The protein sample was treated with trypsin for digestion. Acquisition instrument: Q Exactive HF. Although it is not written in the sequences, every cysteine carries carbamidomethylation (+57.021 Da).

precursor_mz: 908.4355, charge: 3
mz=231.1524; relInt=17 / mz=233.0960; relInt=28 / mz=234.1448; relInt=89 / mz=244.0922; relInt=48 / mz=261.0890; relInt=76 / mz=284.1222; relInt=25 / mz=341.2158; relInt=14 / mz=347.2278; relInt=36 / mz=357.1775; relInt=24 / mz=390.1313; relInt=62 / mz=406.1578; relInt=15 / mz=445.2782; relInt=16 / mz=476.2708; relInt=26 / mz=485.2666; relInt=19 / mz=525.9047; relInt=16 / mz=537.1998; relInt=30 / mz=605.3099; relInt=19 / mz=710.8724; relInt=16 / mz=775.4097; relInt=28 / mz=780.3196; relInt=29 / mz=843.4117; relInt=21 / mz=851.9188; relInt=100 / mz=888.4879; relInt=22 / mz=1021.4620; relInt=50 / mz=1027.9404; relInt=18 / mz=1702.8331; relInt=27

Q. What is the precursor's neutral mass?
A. Multiplying (m/z − 1.00728) by 3 gives a neutral mass of 2722.285 Da.

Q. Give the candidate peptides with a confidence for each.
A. MEEFKDQLPADECNKLK[Acetyl]EEISK [0.98]

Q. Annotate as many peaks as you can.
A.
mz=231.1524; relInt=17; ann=unknown / mz=233.0960; relInt=28; ann=a2 / mz=234.1448; relInt=89; ann=y2 / mz=244.0922; relInt=48; ann=int DQ / mz=261.0890; relInt=76; ann=b2 / mz=284.1222; relInt=25; ann=int PAD / mz=341.2158; relInt=14; ann=unknown / mz=347.2278; relInt=36; ann=y3 / mz=357.1775; relInt=24; ann=int DQL / mz=390.1313; relInt=62; ann=b3 / mz=406.1578; relInt=15; ann=int EEF / mz=445.2782; relInt=16; ann=unknown / mz=476.2708; relInt=26; ann=y4 / mz=485.2666; relInt=19; ann=int KDQL / mz=525.9047; relInt=16; ann=unknown / mz=537.1998; relInt=30; ann=b4 / mz=605.3099; relInt=19; ann=y5 / mz=710.8724; relInt=16; ann=unknown / mz=775.4097; relInt=28; ann=y6 / mz=780.3196; relInt=29; ann=b6 / mz=843.4117; relInt=21; ann=y14-NH3++ / mz=851.9188; relInt=100; ann=y14++ / mz=888.4879; relInt=22; ann=y7 / mz=1021.4620; relInt=50; ann=b8 / mz=1027.9404; relInt=18; ann=unknown / mz=1702.8331; relInt=27; ann=y14

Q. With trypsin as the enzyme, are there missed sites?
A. 2, C-terminal to K5 and K15.